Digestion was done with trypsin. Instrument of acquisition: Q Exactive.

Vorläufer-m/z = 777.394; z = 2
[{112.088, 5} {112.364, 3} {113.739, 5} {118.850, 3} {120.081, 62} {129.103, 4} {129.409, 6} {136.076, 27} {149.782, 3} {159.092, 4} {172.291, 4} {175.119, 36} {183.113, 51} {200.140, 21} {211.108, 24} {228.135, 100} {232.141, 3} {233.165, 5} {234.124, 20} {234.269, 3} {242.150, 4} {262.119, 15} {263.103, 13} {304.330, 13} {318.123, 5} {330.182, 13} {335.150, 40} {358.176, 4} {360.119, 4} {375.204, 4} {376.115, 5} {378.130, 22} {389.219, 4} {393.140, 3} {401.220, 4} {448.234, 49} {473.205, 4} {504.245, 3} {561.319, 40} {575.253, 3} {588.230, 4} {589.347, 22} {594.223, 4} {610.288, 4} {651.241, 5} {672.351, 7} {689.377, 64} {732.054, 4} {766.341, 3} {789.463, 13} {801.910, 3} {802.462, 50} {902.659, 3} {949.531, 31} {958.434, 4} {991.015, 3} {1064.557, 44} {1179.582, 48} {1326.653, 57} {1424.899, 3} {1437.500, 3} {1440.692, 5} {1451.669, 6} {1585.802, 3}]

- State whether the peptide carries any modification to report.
  Yes, namely carbamidomethylation on C11.

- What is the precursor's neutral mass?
  Subtract 1.00728 from the m/z and multiply the result by 2: 1552.773 Da.

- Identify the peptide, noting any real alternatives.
  1. LNFDDFLQIIC(cam)R | high

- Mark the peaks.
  [(175.119, "y1 +R"), (335.150, "y2 +C(cam)"), (448.234, "y3 +I"), (561.319, "y4 +I"), (689.377, "y5 +Q"), (802.462, "y6 +L"), (949.531, "y7 +F"), (1064.557, "y8 +D"), (1179.582, "y9 +D"), (1326.653, "y10 +F"), (1440.692, "y11 +N"), (228.135, "b2 +LN"), (375.204, "b3 +F"), (318.123, "y2-NH3"), (672.351, "y5-NH3"), (211.108, "b2-NH3"), (358.176, "b3-NH3"), (473.205, "b4-NH3"), (588.230, "b5-NH3"), (200.140, "a2"), (234.124, "int(NF-CO)"), (242.150, "int(LQ)"), (262.119, "int(NF)"), (263.103, "int(FD)"), (378.130, "int(FDD)"), (389.219, "int(FLQ)"), (504.245, "int(DFLQ)"), (112.088, "immonium R-NH3"), (120.081, "immonium F")]

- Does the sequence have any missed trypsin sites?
  No missed sites.

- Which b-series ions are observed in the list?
  b2 and b3.

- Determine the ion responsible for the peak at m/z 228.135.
  m/z 228.135 is assigned as b2, that is, the first 2 residues (LN), charge 1+.